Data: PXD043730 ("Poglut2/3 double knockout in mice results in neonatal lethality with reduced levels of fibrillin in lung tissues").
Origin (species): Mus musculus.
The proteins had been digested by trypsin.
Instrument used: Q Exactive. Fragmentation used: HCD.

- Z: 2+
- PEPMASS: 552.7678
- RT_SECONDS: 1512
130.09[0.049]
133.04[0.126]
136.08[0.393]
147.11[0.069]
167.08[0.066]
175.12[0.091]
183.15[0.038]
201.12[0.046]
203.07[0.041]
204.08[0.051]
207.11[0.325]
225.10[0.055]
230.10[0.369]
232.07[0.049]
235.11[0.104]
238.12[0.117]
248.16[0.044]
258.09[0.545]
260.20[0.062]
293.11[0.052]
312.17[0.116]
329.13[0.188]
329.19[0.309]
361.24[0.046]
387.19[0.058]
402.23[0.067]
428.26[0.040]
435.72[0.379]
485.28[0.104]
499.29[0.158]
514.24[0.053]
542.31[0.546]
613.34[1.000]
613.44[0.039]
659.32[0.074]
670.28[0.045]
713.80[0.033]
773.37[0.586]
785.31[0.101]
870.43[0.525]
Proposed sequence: YAPC[Carbamidomethyl]AGGVPGR
Probability: 99%
Calculated monoisotopic mass: 1103.5182 Da
Share of listed intensity explained: 82%
Bond coverage: 8 of 10
From protein: Lysosomal protective protein (Ctsa, P16675)
Neutral mass: 1103.521 Da
Cleavage: one end was not made by the enzyme
Order not shown by the fragments: Y1-A2, P9-G10
Assignments: y1 175.12; y3 329.19; y4 428.26; y5 485.28; y6 542.31; y7 613.34; y8 773.37; y8++ 387.19; y9 870.43; y9++ 435.72; b2 235.11; y3-NH3 312.17; a2 207.11; C[Carbamidomethyl]A-CO internal 204.08; PC[Carbamidomethyl]-CO internal 230.10; C[Carbamidomethyl]A internal 232.07; PC[Carbamidomethyl] internal 258.09; APC[Carbamidomethyl] internal 329.13; C(cam) immonium 133.04; Y immonium 136.08